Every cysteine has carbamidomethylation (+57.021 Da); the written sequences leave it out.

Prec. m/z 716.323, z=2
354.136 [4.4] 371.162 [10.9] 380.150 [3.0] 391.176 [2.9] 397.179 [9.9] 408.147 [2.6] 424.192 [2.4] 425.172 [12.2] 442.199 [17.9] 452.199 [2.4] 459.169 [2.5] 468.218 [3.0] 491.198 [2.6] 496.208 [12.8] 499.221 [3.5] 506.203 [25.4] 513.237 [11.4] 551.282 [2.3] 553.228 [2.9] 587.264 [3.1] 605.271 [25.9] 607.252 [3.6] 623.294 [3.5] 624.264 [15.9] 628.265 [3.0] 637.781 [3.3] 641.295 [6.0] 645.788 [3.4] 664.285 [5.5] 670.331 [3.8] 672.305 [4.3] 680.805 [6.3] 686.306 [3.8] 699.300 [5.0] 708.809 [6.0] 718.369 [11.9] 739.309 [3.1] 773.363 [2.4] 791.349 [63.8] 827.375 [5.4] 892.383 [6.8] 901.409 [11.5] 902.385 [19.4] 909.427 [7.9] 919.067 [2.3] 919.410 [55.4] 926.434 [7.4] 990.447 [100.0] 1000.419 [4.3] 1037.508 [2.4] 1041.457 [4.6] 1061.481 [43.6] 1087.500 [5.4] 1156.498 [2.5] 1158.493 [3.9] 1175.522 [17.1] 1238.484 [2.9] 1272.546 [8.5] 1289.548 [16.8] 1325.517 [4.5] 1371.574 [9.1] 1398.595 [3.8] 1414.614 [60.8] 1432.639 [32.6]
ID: AANNAAQWVDDEK (very high)
Modified residues: none
Chemical formula: C60H90N18O23
Theoretical neutral mass: 1430.6426 Da
Matched intensity: 71%
Backbone bonds with an ion: 11 of 12
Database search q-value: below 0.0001
Protein match: Uncharacterized protein (PDIGIT_LOCUS565, A0A9W4XD78)
Protein's organism: Periconia digitata
Measured neutral mass: 1430.631 Da
Interpreted peaks:
354.136 [4.4](b4-NH3+) 371.162 [10.9](b4+) 380.150 [3.0](?) 391.176 [2.9](y3+) 397.179 [9.9](?) 408.147 [2.6](?) 424.192 [2.4](b5-H2O+) 425.172 [12.2](b5-NH3+) 442.199 [17.9](b5+) 452.199 [2.4](?) 459.169 [2.5](int VDDE) 468.218 [3.0](?) 491.198 [2.6](?) 496.208 [12.8](b6-NH3+) 499.221 [3.5](?) 506.203 [25.4](y4+) 513.237 [11.4](b6+) 551.282 [2.3](?) 553.228 [2.9](?) 587.264 [3.1](y5-H2O+) 605.271 [25.9](y5+) 607.252 [3.6](?) 623.294 [3.5](b7-H2O+) 624.264 [15.9](b7-NH3+) 628.265 [3.0](?) 637.781 [3.3](?) 641.295 [6.0](b7+) 645.788 [3.4](?) 664.285 [5.5](?) 670.331 [3.8](?) 672.305 [4.3](y12-NH3++) 680.805 [6.3](y12++) 686.306 [3.8](?) 699.300 [5.0](?) 708.809 [6.0](?) 718.369 [11.9](?) 739.309 [3.1](?) 773.363 [2.4](?) 791.349 [63.8](y6+) 827.375 [5.4](b8+) 892.383 [6.8](?) 901.409 [11.5](y7-H2O+) 902.385 [19.4](y7-NH3+) 909.427 [7.9](b9-NH3+) 919.067 [2.3](?) 919.410 [55.4](y7+) 926.434 [7.4](b9+) 990.447 [100.0](y8+) 1000.419 [4.3](?) 1037.508 [2.4](?) 1041.457 [4.6](b10+) 1061.481 [43.6](y9+) 1087.500 [5.4](?) 1156.498 [2.5](b11+) 1158.493 [3.9](y10-NH3+) 1175.522 [17.1](y10+) 1238.484 [2.9](?) 1272.546 [8.5](y11-NH3+) 1289.548 [16.8](y11+) 1325.517 [4.5](?) 1371.574 [9.1](?) 1398.595 [3.8](?) 1414.614 [60.8](?) 1432.639 [32.6](?)

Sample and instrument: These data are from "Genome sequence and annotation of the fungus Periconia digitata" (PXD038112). The sample under study is from Periconia digitata. Recorded for this sample: strain: Y3 (CNCM I-4278); material: mycelium. The sample was digested using trypsin. Analysis was carried out on timsTOF Pro.